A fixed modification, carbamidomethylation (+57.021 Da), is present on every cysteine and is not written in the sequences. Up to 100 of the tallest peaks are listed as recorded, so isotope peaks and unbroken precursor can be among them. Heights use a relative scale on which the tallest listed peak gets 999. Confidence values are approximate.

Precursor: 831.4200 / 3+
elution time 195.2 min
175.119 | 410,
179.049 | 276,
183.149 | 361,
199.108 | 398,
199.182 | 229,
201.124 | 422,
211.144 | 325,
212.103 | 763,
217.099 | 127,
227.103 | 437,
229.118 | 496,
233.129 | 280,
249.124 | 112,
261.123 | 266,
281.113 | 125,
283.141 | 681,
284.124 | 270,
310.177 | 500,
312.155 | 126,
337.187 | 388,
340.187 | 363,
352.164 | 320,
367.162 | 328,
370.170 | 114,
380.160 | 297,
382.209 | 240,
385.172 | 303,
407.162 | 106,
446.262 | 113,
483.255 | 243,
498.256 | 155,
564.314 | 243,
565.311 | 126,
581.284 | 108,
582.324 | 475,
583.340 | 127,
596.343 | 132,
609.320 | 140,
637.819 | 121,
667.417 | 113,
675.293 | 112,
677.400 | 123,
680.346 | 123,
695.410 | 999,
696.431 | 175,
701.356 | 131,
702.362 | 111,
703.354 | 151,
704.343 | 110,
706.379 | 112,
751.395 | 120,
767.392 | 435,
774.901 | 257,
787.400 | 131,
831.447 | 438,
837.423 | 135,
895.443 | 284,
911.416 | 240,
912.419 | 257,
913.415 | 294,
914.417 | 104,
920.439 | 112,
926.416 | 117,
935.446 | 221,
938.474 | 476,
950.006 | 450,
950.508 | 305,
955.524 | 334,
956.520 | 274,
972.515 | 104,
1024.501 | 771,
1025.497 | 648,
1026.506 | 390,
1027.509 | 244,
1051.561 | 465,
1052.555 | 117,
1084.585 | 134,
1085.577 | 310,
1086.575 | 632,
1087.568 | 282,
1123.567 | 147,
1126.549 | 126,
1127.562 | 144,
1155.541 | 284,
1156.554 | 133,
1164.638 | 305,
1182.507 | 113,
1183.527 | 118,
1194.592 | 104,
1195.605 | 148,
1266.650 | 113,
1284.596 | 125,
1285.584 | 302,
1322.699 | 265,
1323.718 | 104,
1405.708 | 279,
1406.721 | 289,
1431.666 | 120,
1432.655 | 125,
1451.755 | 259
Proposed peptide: LPQGSLVPYMPNAVEQASEAVYK with an M+1 precursor
P(correct): 0.85
Calculated monoisotopic mass: 2490.2465 Da | Explained intensity: 37% | From protein: FAD synthase (FLAD1, Q8NFF5) | Protein positions: 346-368 | Protein's organism: Homo sapiens
Fragment annotation: a2 (183.149), b2 (211.144), int. PQG (283.141), y2 (310.177), int. PQGS (370.170), int. PNAV (382.209), b5 (483.255), int. PQGSLV (582.324), b6 (596.343), y5 (609.320), a7 (667.417), b7-18 (677.400), b7 (695.410), y13^2+ (703.354), y7 (767.392), y8 (895.443), b9 (955.524), b9 M+1 (956.520), y9 (1024.501), y9 M+1 (1025.497), y9 M+2 (1026.506), y9 M+3 (1027.509), b10 (1086.575), y10 (1123.567), y11 (1194.592), y11 M+1 (1195.605), y13 (1405.708), y13 M+1 (1406.721)

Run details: Taxonomy: Homo sapiens. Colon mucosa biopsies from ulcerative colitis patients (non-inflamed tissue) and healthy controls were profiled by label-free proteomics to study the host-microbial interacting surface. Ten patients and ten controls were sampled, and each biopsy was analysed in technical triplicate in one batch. Sample details: material: colon mucosa biopsy (sigmoid); clinical group: healthy control; method: nanoLC C18, Q Exactive Plus, positive DDA, label-free. The proteins underwent trypsin digestion. The spectra were recorded with HCD fragmentation.